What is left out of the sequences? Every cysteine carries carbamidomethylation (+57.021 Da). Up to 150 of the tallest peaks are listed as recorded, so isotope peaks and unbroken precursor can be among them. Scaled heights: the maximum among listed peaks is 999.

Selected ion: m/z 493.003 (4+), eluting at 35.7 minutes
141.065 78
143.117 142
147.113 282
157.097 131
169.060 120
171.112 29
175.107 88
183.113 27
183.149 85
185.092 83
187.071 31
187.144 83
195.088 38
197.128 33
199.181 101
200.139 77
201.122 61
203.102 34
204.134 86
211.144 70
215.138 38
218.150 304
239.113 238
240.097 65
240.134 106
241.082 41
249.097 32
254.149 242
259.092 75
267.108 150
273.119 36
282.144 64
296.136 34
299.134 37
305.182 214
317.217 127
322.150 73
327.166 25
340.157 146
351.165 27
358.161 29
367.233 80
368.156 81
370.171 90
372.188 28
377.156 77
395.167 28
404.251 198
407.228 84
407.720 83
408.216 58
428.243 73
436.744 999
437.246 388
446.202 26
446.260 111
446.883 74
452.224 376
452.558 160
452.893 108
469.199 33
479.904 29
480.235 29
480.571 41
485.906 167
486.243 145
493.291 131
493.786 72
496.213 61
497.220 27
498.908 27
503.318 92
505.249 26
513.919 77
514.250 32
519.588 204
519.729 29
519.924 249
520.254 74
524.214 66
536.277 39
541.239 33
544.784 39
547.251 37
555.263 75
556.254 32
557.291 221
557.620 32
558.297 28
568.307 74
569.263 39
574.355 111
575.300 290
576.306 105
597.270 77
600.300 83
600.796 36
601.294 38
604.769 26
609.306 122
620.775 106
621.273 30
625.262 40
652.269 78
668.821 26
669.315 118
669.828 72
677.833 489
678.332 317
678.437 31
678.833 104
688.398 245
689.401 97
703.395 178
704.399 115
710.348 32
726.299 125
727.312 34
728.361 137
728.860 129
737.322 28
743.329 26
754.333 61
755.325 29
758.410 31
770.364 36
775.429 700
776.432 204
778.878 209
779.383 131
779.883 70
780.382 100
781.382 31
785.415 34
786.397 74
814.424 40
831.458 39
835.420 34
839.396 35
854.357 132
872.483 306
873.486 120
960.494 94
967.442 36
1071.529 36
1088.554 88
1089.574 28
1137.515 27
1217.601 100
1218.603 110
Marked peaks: 147.113 y1 +K; 218.150 y2 +A; 317.217 y3 +V; 446.260 y4 +E; 575.300 y5 +E; 703.395 y6 +K; 831.458 y7 +Q; 960.494 y8 +E; 1088.554 y9 +Q; 544.784 y9++; 1217.601 y10 +E; 609.306 y10++; 677.833 y11++ +H; 452.224 y11+++; 728.361 y12++ +T; 485.906 y12+++; 778.878 y13++ +T; 519.588 y13+++; 835.420 y14++ +I; 557.291 y14+++; 187.071 b2 +EG; 505.249 b9++; 200.139 y2-H2O; 201.122 y2-NH3; 428.243 y4-H2O; 814.424 y7-NH3; 407.228 y7-H2O++; 407.720 y7-NH3++; 1071.529 y9-NH3; 536.277 y9-NH3++; 600.300 y10-H2O++; 668.821 y11-H2O++; 669.315 y11-NH3++; 770.364 y13-NH3++; 169.060 b2-H2O; 282.144 b3-H2O; 358.161 internal EEV; 368.156 internal THE; 377.156 internal HEQ-H2O; 395.167 internal HEQ; 496.213 internal THEQ; 452.558 y11+++ isotope; 452.893 y11+++ 2nd isotope; 486.243 y12+++ isotope; 497.220 internal THEQ isotope; 519.924 y13+++ isotope; 520.254 y13+++ 2nd isotope; 576.306 y5 isotope; 600.796 y10-H2O++ isotope; 601.294 y10-H2O++ 2nd isotope; 678.332 y11++ isotope; 678.833 y11++ 2nd isotope; 704.399 y6 isotope; 728.860 y12++ isotope; 779.383 y13++ isotope; 779.883 y13++ 2nd isotope; 780.382 y13++ 3rd isotope; 1218.603 y10 isotope
Proposed peptides:
#1 EGIITTHEQEQKEEVAK, 99%
Intensity explained: 44% | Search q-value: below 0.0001 | From protein: TRAP1 (MEDL_12079, A0A8S3QNR0) | Position in protein: 470-486 | Protein's organism: Mytilus edulis | Neutral mass: 1967.983 Da | Stretches of unproven order: E1-G2

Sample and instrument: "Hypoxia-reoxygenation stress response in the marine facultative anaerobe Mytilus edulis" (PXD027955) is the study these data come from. The specimen is from Mytilus edulis. Recorded for this sample: material: digestive gland mitochondria; extract: phosphoprotein enrichment; treatment: normoxic control. The protein sample was treated with trypsin for digestion. The instrument in this experiment was Q Exactive.